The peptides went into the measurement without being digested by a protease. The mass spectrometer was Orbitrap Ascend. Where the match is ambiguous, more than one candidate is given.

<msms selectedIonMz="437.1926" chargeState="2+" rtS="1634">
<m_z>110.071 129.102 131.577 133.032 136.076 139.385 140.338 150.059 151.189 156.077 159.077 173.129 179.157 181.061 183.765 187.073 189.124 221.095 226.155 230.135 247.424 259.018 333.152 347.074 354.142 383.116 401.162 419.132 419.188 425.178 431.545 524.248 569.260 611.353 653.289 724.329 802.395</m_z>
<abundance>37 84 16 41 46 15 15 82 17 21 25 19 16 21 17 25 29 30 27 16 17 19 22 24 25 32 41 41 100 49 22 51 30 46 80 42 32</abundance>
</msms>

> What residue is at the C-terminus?
M, methionine.

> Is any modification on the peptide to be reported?
None.

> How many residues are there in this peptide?
8 amino acid residues.

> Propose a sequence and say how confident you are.
SEHAVEAM
Certainty: high

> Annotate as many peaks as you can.
y1+ at 150.059; y2+ at 221.095; b3+ at 354.142; b4+ at 425.178; b5+ at 524.248; b6+ at 653.289; b7+ at 724.329; imm. H at 110.071

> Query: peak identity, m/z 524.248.
m/z 524.248 corresponds to b5+, i.e. the first 5 residues (SEHAV), charge 1+.

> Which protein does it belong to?
Acetoacetyl-CoA synthetase (AACS, Q86V21), residues 163 to 170.

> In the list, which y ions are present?
y1 and y2.

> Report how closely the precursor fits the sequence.
The calculated m/z comes out at 437.1922, for an error of +0.9 ppm.